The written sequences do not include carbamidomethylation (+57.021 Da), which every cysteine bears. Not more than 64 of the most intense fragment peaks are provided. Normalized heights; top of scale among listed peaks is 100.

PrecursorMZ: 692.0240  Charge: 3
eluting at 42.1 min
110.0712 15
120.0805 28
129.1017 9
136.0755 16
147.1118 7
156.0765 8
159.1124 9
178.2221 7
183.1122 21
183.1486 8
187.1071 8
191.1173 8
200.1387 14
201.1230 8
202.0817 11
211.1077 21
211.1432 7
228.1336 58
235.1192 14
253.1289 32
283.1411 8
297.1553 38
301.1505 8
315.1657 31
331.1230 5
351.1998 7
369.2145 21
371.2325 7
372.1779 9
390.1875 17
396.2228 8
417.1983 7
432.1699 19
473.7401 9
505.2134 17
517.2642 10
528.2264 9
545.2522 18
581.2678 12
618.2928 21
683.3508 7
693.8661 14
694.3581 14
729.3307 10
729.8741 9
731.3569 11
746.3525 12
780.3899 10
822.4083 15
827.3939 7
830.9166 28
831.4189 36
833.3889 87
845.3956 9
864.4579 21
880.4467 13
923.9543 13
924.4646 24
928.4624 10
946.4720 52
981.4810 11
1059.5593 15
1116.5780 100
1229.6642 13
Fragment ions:
110.0712,Imm-H
156.0765,y1+
159.1124,internal SV-CO
183.1122,internal VT-H2O
187.1071,internal SV
200.1387,a2+
201.1230,internal VT
202.0817,internal NS
211.1077,b2-NH3+
228.1336,b2+
235.1192,y2-H2O+
253.1289,y2+
283.1411,internal NSV-H2O
297.1553,b3-H2O+
301.1505,internal NSV
315.1657,b3+
331.1230,internal TDN
371.2325,internal GLLS
372.1779,y3-H2O+
390.1875,y3+
396.2228,b4-H2O+
417.1983,y7++
432.1699,internal TTDN
473.7401,y8++
505.2134,y4+
618.2928,y5+
729.3307,y6-NH3+
729.8741,y13++
731.3569,b7+
746.3525,y6+
780.3899,y14++
822.4083,y15-NH3++
827.3939,b8-H2O+
830.9166,y15++
831.4189,y15++ 13C
833.3889,y7+
845.3956,b8+
880.4467,y16++
928.4624,y8-H2O+
946.4720,y8+
1059.5593,y9+
1116.5780,y10+
1229.6642,y11+
Rank 1: INSVTTDNIGLLSQLDHPH 0.99
PTMs: none
Elemental formula: C89H144N26O31
Monoisotopic mass: 2073.0491 Da
Matched intensity: 76%
Cleavages seen: 17 of 18
Termini: one end was not made by the enzyme
Order taken from the database: I1-N2

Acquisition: Fragmentation was carried out by HCD, with Orbitrap Fusion ETD as the instrument. The peptides are synthetic standards.